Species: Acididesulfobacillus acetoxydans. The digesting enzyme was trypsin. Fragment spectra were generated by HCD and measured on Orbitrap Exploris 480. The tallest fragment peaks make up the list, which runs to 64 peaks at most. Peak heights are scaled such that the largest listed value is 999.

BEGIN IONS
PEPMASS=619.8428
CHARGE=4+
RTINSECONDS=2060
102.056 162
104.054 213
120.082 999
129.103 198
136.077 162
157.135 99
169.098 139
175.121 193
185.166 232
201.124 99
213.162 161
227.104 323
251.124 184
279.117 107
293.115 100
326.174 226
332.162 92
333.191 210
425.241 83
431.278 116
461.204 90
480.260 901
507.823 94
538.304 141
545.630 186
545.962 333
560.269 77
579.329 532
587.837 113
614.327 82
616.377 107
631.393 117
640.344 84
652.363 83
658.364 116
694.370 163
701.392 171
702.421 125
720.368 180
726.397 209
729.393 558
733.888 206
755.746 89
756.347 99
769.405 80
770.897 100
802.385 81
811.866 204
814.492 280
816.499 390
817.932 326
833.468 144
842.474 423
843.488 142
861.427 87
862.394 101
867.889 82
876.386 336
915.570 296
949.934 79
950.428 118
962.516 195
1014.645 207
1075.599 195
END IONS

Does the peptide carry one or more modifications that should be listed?
No reportable modification.

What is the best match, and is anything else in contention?
LRVDSSALPAYEVLEMATVKGAR - 99%

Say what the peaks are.
175.121 [y1] | 431.278 [y4] | 631.393 [y6] | 702.421 [y7] | 833.468 [y8] | 962.516 [y9] | 1075.599 [y10] | 538.304 [y10++] | 587.837 [y11++] | 652.363 [y12++] | 733.888 [y13++] | 769.405 [y14++] | 817.932 [y15++] | 545.630 [y15+++] | 658.364 [b6] | 729.393 [b7] | 842.474 [b8] | 579.329 [y11-NH3++] | 640.344 [b6-H2O] | 332.162 [internal PAY] | 461.204 [internal PAYE] | 102.056 [imm E] | 104.054 [imm M] | 136.077 [imm Y] | 545.962 [y15+++ 13C]

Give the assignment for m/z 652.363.
m/z 652.363 represents y12++, namely the last 12 residues (EVLEMATVKGAR), charge 2+.

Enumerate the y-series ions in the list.
y1, y4, y6, y7, y8, y9, y10, y11, y12, y13, y14 and y15.